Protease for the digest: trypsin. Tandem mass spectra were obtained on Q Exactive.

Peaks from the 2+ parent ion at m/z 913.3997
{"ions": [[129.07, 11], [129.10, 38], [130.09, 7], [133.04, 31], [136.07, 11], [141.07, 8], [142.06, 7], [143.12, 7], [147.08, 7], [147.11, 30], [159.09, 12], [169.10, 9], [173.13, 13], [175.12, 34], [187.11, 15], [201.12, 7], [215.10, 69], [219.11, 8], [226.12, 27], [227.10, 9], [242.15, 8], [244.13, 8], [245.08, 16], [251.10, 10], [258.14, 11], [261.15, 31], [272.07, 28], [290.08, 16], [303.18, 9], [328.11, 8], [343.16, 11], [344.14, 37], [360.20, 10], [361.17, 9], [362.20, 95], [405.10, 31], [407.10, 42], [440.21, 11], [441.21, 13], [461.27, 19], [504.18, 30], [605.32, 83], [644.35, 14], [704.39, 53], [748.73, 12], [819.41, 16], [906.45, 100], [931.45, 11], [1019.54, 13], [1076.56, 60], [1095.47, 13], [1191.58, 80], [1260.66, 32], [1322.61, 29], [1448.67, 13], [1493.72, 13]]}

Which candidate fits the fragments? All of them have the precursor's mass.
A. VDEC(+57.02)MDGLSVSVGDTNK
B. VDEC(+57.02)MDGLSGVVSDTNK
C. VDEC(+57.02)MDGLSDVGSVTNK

Answer: C, VDEC(+57.02)MDGLSDVGSVTNK. The counts of b and y ions that match are 12 for A, 12 for B and 15 for C.

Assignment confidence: 0.99
Peaks accounted for: [(906.45, "y(9)"), (362.20, "y(3)"), (605.32, "y(6)"), (1191.58, "y(12)"), (215.10, "b(2)"), (1076.56, "y(11)"), (704.39, "y(7)"), (407.10, "internal C(+57.02)MD"), (129.10, "y(1)-H2O"), (344.14, "b(3)"), (133.04, "immonium C(cam)"), (405.10, "internal DEC(+57.02)"), (261.15, "y(2)"), (147.11, "y(1)"), (504.18, "b(4)"), (1322.61, "y(13)"), (272.07, "internal EC(+57.02)-H2O"), (461.27, "y(4)"), (245.08, "internal DE"), (819.41, "y(8)"), (290.08, "internal EC(+57.02)"), (187.11, "a(2)"), (173.13, "internal LS-CO"), (1019.54, "y(10)"), (258.14, "internal GLS"), (244.13, "y(2)-NH3"), (130.09, "y(1)-NH3"), (201.12, "internal LS")]